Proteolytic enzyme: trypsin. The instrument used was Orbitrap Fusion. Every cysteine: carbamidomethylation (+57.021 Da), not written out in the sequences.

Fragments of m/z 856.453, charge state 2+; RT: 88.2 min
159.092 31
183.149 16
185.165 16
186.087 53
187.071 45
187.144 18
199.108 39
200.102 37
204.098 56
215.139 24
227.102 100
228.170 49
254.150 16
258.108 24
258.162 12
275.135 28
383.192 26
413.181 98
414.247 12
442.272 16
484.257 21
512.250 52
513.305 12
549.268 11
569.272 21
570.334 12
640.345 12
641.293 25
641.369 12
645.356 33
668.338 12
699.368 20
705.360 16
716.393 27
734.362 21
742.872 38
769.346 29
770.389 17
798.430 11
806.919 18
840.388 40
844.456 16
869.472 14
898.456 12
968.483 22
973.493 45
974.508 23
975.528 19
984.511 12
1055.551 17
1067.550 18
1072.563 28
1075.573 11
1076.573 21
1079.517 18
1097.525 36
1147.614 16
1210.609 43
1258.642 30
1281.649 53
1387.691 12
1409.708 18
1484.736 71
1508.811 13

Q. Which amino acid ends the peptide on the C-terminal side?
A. Glycine, G.

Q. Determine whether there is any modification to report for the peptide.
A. No, none.

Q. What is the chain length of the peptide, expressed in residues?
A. Peptide length = 15 residues.

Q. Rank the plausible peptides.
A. VKPEWVEQAKELAQG, probability 99%

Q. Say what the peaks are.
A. {"int. PEW": 413.181, "y13": 1484.736, "y2": 204.098, "y2-H2O": 186.087, "int. PEWV": 512.250, "b2": 228.170, "y2-NH3": 187.071, "y9": 973.493, "y13 2+": 742.872, "y6": 645.356, "W immonium": 159.092, "y11": 1258.642, "int. PEWVEQ": 769.346, "y3": 275.135, "y10": 1072.563, "y7": 716.393, "int. PEWVE": 641.293, "y3-NH3": 258.108, "y13-NH3 2+": 734.362, "y7-NH3": 699.368, "y14 2+": 806.919, "b9": 1067.550, "y8": 844.456, "b13": 1508.811, "b5": 640.345, "y12": 1387.691}